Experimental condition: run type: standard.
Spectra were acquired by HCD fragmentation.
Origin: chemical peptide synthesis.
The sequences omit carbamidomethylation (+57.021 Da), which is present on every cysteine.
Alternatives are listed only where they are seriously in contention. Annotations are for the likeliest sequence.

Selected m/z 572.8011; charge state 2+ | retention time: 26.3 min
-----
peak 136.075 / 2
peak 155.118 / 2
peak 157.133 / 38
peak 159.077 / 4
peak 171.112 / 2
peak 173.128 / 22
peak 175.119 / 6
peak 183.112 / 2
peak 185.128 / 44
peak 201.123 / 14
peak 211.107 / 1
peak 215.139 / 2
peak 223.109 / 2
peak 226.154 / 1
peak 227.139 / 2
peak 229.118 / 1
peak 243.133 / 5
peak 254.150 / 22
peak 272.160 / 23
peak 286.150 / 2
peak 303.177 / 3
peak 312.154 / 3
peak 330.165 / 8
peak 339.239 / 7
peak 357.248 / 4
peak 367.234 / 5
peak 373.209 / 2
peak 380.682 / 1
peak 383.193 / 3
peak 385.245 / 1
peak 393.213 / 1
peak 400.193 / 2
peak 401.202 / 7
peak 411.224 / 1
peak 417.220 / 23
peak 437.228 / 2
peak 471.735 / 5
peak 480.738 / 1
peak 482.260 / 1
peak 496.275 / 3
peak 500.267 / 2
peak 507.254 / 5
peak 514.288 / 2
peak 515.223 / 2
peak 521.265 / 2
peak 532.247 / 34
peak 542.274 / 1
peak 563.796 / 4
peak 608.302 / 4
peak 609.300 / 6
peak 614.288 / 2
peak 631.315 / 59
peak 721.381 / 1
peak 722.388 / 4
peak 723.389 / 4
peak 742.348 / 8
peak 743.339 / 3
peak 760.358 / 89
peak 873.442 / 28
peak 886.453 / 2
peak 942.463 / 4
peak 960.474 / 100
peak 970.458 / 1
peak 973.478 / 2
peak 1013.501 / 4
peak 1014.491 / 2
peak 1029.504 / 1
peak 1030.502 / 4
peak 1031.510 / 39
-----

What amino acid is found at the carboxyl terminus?
R, that is, arginine.

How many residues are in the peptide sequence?
It contains 10 residues.

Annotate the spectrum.
175.119: y1 | 303.177: y2 | 417.220: y3 | 532.247: y4 | 631.315: y5 | 760.358: y6 | 380.682: y6 2+ | 873.442: y7 | 437.228: y7 2+ | 960.474: y8 | 480.738: y8 2+ | 1031.510: y9 | 185.128: b2 | 272.160: b3 | 385.245: b4 | 514.288: b5 | 286.150: y2-NH3 | 400.193: y3-NH3 | 515.223: y4-NH3 | 614.288: y5-NH3 | 742.348: y6-H2O | 942.463: y8-H2O | 471.735: y8-H2O 2+ | 1013.501: y9-H2O | 1014.491: y9-NH3 | 507.254: y9-H2O 2+ | 254.150: b3-H2O | 367.234: b4-H2O | 496.275: b5-H2O | 157.133: a2 | 357.248: a4 | 563.796: prec-H2O 2+ | 159.077: int. AS | 173.128: int. SL-CO | 183.112: int. SL-H2O | 201.123: int. SL | 211.107: int. EV-H2O | 215.139: int. LE-CO | 229.118: int. EV | 243.133: int. LE | 312.154: int. SLE-H2O | 330.165: int. SLE | 401.202: int. ASLE

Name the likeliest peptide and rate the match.
IASLEVDNQR
Assignment confidence: near certain
Other contenders: none

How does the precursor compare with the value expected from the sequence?
The calculated m/z equals 572.8015; accordingly, the error equals -0.7 ppm.

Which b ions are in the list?
b2, b3, b4 and b5.

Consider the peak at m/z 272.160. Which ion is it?
The peak at m/z 272.160 is assigned to b3, which represents the first 3 residues (IAS), charge 1+.

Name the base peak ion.
The ion observed at m/z 960.474 is y8. It represents the last 8 residues (SLEVDNQR), charge 1+.